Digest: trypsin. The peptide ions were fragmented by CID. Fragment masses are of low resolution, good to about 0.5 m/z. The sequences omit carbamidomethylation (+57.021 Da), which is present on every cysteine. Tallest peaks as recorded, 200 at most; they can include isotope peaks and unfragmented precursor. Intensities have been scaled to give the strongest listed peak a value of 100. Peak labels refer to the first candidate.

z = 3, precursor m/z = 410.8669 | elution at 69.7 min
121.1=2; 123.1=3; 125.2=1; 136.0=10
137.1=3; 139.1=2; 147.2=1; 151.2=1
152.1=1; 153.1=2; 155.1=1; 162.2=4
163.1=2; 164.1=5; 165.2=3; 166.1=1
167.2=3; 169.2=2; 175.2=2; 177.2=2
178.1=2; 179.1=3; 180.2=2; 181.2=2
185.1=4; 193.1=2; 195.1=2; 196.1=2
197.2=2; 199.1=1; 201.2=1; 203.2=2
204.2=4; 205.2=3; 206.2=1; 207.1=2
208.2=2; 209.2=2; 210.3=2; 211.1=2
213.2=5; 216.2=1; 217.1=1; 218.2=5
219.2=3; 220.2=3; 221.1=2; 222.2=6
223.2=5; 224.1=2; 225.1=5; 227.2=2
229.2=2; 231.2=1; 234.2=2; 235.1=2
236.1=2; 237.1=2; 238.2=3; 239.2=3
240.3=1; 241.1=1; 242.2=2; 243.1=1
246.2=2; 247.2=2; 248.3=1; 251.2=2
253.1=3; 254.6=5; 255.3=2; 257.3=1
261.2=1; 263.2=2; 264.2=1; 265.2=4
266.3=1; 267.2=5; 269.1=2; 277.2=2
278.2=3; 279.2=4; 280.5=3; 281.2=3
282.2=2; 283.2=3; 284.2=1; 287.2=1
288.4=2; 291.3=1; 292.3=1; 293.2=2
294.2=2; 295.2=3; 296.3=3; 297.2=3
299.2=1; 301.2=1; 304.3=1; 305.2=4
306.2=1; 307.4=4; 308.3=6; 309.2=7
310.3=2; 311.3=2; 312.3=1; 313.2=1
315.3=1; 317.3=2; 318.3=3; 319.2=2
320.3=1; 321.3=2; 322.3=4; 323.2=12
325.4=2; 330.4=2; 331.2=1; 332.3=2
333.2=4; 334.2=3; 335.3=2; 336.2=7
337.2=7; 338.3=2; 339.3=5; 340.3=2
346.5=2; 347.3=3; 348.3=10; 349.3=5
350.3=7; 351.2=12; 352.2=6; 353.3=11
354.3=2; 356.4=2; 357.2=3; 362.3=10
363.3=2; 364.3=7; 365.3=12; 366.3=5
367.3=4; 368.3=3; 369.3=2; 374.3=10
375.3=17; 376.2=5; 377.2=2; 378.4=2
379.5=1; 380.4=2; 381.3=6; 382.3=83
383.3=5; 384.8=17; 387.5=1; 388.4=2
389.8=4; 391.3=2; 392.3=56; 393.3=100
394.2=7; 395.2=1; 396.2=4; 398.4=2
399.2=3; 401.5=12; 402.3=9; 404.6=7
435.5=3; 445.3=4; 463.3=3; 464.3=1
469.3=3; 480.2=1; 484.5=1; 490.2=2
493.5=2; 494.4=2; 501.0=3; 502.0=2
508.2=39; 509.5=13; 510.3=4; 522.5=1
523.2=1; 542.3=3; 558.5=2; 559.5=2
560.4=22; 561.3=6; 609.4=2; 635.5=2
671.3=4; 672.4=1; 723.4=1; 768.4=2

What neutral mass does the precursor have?
1229.579 Da, calculated as (m/z − 1.00728) × 3.

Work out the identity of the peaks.
imm(Y): 136.0
b2: 213.2
y2: 246.2
b6-H2O++: 353.3
b6++: 362.3
y3-H2O: 375.3
y3-H2O isotope: 376.2
y6++: 384.8
y3: 393.3
y3 isotope: 394.2
b4: 463.3
b4 isotope: 464.3
y4: 508.2
y8++: 509.5
b5: 560.4
b5 isotope: 561.3
y5: 671.3
y5 isotope: 672.4

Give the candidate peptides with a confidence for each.
* LVSYPYDM(ox)AR, secure

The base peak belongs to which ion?
m/z 393.3 = y3; the last 3 residues (MAR), charge 1+.